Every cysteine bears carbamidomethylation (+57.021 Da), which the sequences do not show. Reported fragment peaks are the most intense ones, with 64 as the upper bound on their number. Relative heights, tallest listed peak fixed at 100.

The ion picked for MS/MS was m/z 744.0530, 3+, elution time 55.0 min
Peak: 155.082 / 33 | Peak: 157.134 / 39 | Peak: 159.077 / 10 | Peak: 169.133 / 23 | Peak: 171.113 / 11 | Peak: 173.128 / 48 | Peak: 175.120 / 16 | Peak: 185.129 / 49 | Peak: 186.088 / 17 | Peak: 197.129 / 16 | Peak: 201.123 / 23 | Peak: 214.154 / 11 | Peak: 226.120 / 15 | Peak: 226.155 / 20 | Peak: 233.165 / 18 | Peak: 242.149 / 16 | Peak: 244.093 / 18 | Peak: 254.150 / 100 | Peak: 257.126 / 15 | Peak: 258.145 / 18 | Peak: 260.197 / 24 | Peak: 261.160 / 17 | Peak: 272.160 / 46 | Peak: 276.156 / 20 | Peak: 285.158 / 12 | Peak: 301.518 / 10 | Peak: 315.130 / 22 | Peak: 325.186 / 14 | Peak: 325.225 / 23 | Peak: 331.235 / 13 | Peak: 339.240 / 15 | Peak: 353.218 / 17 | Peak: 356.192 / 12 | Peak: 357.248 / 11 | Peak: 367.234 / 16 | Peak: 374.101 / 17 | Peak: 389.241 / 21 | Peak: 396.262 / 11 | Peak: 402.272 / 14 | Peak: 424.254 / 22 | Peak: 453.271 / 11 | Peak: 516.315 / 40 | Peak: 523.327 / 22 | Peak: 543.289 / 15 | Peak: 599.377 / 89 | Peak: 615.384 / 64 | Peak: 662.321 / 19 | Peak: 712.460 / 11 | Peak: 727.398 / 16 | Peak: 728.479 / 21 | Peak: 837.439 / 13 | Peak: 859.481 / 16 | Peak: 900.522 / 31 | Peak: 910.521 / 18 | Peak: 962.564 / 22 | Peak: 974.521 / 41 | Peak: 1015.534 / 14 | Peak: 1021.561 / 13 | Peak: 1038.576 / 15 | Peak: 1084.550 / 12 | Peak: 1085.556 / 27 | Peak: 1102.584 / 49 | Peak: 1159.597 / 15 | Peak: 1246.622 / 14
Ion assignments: 260.197 y2, 331.235 y3, 402.272 y4, 516.315 y5, 615.384 y6, 728.479 y7, 900.522 y9, 1015.534 y10, 1102.584 y11, 1159.597 y12, 1246.622 y13, 155.082 b2, 254.150 b3, 353.218 b4, 424.254 b5, 523.327 b6, 837.439 b9, 1084.550 y11-H2O, 1085.556 y11-NH3, 226.155 a3, 325.225 a4, 396.262 a5, 242.149 AVA internal, 257.126 NAA internal, 285.158 VAN internal, 315.130 ANE internal, 356.192 AVAN internal, 367.234 PVVA internal
Candidate: GPVVAVANEFSGSDGDIVNAAIK, probability 0.99
PTMs: none | Calculated monoisotopic mass: 2229.1277 Da | Mass error: +4.2 ppm | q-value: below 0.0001 | Protein: Tricorn protease homolog (OGH68_11550, A0ABY6I7V6)
Likely also present: IASIQDM(ox)LPLLEK, charge 2, m/z 743.91; its peaks: 185.129 b2, 272.160 b3, 276.156 y2, 389.241 y3, 599.377 y5, 712.460 y6, 974.521 y8

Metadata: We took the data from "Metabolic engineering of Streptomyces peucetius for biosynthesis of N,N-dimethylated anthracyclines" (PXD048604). The sample is from Streptomyces peucetius subsp. caesius. Proteins were subjected to digestion with trypsin. Run on Q Exactive HF, fragmented with HCD.